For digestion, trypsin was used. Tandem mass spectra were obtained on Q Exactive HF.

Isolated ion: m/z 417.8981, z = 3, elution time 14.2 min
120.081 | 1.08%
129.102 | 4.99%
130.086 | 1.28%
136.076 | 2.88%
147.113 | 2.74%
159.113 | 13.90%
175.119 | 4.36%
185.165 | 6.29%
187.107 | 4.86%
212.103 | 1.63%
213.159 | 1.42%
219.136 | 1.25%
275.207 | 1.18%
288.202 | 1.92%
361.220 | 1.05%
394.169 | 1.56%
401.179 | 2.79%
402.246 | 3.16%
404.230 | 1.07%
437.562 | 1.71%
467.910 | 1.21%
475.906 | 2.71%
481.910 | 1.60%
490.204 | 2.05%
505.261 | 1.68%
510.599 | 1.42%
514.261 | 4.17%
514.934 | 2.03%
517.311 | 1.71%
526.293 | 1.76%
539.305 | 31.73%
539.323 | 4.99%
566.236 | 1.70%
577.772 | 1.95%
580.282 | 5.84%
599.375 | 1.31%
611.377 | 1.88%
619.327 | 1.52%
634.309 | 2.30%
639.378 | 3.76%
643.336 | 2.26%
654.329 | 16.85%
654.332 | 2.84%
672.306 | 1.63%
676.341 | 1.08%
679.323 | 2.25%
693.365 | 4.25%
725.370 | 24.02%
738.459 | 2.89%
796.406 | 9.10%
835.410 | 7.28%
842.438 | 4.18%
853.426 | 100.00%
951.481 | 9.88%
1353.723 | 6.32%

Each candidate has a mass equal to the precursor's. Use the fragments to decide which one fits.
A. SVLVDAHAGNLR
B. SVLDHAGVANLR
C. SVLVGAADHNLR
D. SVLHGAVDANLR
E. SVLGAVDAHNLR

Candidate C.

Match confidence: almost certain
What each peak is:
159.113 → a2
175.119 → y1
185.165 → internal VL-CO
187.107 → b2
213.159 → internal VL
288.202 → y2
402.246 → y3
539.305 → y4
654.332 → y5
725.370 → y6
796.406 → y7
835.410 → y8-H2O
853.426 → y8